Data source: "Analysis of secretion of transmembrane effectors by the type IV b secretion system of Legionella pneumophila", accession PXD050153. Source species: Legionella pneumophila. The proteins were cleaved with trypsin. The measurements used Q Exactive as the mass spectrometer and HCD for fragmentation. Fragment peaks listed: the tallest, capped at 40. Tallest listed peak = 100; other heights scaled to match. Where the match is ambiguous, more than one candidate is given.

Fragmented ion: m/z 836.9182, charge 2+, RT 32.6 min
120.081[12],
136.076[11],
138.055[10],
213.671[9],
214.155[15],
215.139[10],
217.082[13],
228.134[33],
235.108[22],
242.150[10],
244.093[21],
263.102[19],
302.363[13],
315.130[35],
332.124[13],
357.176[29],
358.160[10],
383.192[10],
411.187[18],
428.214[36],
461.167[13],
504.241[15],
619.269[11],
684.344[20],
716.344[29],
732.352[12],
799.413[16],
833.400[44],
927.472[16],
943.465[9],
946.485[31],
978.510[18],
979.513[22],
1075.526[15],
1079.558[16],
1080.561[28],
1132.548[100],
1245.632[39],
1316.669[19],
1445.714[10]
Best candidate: INEALGEITLDEEAR (strong)
PTMs: none
Calculated mass: 1671.8315 Da
Error: -5.8 ppm
Intensity explained: 60%
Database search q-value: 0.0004
Labelled peaks:
- y4, 504.241
- y5, 619.269
- y6, 732.352
- y7, 833.400
- y8, 946.485
- y9, 1075.526
- y10, 1132.548
- y11, 1245.632
- y12, 1316.669
- y13, 1445.714
- b2, 228.134
- b3, 357.176
- b4, 428.214
- b4-NH3, 411.187
- int. IT, 215.139
- int. ALG, 242.150
- int. NE, 244.093
- int. NEA, 315.130
- int. LDE, 358.160